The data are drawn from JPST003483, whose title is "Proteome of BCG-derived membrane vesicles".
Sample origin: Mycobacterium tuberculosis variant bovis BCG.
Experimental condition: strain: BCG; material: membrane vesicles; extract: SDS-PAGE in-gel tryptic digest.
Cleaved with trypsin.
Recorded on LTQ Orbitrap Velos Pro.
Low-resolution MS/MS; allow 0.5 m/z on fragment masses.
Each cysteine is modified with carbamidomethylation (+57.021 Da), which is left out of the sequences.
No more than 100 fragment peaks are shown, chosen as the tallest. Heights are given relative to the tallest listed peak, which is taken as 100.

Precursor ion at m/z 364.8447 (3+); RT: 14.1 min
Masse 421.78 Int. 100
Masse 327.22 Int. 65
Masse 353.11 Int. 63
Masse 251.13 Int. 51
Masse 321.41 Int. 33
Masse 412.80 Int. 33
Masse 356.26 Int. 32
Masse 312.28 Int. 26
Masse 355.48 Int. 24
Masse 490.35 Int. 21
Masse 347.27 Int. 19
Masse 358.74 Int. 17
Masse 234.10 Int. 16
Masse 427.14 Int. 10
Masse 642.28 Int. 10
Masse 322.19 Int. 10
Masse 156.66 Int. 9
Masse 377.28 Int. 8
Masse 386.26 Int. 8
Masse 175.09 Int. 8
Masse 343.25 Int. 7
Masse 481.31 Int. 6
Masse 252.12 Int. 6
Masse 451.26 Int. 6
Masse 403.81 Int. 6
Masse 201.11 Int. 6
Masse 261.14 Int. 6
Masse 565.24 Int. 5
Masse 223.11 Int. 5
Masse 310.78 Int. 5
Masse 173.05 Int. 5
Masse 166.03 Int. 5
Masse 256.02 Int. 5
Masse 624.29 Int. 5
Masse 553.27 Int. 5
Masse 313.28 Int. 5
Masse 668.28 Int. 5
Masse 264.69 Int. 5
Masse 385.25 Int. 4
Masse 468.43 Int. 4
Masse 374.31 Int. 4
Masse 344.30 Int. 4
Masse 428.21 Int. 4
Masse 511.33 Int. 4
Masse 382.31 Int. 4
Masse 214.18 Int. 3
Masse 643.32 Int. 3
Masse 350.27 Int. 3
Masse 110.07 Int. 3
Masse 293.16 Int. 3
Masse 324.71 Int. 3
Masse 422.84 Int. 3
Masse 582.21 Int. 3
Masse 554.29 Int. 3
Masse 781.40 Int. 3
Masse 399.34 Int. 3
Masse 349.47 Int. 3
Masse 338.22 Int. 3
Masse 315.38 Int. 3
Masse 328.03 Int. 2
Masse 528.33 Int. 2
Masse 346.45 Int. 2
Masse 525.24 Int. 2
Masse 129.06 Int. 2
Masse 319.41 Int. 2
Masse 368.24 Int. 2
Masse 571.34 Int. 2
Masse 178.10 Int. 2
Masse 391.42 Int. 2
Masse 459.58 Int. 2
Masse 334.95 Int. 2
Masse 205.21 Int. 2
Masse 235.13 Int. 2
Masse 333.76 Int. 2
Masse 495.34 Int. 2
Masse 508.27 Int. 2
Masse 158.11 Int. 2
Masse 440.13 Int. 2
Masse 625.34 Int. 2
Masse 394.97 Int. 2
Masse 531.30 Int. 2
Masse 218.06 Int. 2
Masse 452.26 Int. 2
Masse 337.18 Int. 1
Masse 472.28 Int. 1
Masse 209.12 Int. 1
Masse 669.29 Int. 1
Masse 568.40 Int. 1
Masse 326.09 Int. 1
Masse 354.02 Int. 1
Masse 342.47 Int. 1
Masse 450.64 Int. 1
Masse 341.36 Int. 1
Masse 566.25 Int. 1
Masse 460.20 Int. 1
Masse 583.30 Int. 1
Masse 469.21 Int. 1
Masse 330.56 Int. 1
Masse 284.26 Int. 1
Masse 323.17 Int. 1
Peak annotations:
y1 +R	175.09
y2 +H	312.28
y2^2	156.66
y3 +D	427.14
y4 +T	528.33
y5^2 +G	293.16
y6 +G	642.28
y7^2 +E	386.26
y8^2 +A	421.78
y9^2 +H	490.35
y9^3	327.22
b2 +LH	251.13
b4 +AE	451.26
b6 +GG	565.24
b8 +TD	781.40
y7-H2O^2	377.28
y8-H2O^2	412.80
b2-NH3	234.10
a2	223.11
y6^2 or y9-H2O^3	321.41
precursor-H2O^3	358.74
immonium H	110.07
b4 M+1	452.26
b6 M+1	566.25
y6 M+1	643.32
Call: LHAEGGTDHR
Certainty: 0.99
Bonds covered: 9 of 9; Source protein: UPF0053 protein Rv2366c (Rv2366c, P9WFP1); Precursor neutral mass: 1091.512 Da